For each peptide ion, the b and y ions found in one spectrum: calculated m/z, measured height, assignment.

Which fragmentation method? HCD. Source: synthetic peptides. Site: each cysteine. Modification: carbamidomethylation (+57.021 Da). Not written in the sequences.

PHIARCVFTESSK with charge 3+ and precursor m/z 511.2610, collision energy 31
147.113 18 y1+
234.145 9 y2+
235.119 54 b2+
288.174 2 b5++
321.177 13 y3+
348.203 4 b3+
368.190 3 b6++
417.724 5 b7++
450.219 4 y4+
491.258 6 b8++
541.782 5 b9++
551.267 7 y5+
557.271 3 y9++
592.790 34 y10++
606.303 8 b10++
649.332 100 y11++
693.335 12 b12++
698.336 10 y6+
717.862 45 y12++
735.372 1 b6+
797.404 1 y7+
834.440 2 b7+
957.435 1 y8+
981.509 1 b8+
1184.573 1 y10+

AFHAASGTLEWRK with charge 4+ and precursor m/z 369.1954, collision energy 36
147.113 9 y1+
245.150 2 y3++
293.143 1 b6++
297.168 2 y7+++
303.214 15 y2+
309.672 2 y4++
356.172 73 b3+
366.214 7 y5++
416.737 2 y6++
427.209 23 b4+
445.248 3 y7++
489.293 88 y3+
498.246 6 b5+
618.336 100 y4+
731.420 36 y5+
832.468 7 y6+
889.489 10 y7+
976.521 11 y8+
1047.558 2 y9+

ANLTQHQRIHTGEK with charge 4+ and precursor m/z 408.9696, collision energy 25
147.113 14 y1+
186.087 28 b2+
217.616 3 y4++
333.172 2 b6++
333.177 2 y3+
369.200 10 y9+++
411.886 5 y10+++
420.738 5 y7++
434.225 10 y4+
445.569 55 y11+++
483.264 100 y12+++
484.767 9 y8++
521.278 35 y13+++
553.297 26 y9++
617.326 17 y10++
665.337 2 b6+
667.850 38 y11++
724.392 2 y12++

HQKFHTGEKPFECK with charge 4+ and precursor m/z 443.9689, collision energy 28
147.113 23 y1+
266.125 25 b2+
271.148 3 b4++
307.143 51 y2+
339.677 65 b5++
340.657 100 y5++
390.201 18 b6++
394.220 5 b3+
397.540 13 b10+++
404.705 8 y6++
411.529 15 y10+++
418.712 7 b7++
436.186 20 y3+
446.563 8 b11+++
483.233 37 b8++
489.577 14 b12+++
497.737 27 y8++
503.250 21 y12+++
541.288 16 b4+
542.921 31 b13+++
545.936 13 y13+++
547.281 44 b9++
548.261 93 y9++
583.254 45 y4+
616.790 39 y10++
678.347 6 b5+
680.307 66 y5+
690.324 9 y11++
808.402 4 y6+
994.466 4 y8+

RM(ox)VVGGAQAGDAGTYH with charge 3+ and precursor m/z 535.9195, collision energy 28
156.077 37 y1+
251.644 2 b4++
274.627 1 y5++
280.155 5 b5++
304.144 2 b2+
308.665 24 b6++
319.140 23 y2+
332.140 2 y6++
344.184 89 b7++
360.651 1 y7++
396.170 8 y8++
403.212 11 b3+
408.213 49 b8++
420.188 8 y3+
443.732 38 b9++
460.199 9 y9++
472.243 4 b10++
477.209 41 y4+
502.281 31 b4+
529.756 5 b11++
548.246 45 y5+
559.302 15 b5+
616.324 88 b6+
663.273 27 y6+
687.361 84 b7+
720.295 100 y7+
791.332 64 y8+
815.419 31 b8+
886.456 2 b9+
919.390 2 y9+
943.478 1 b10+
1058.505 1 b11+
1104.470 1 y12+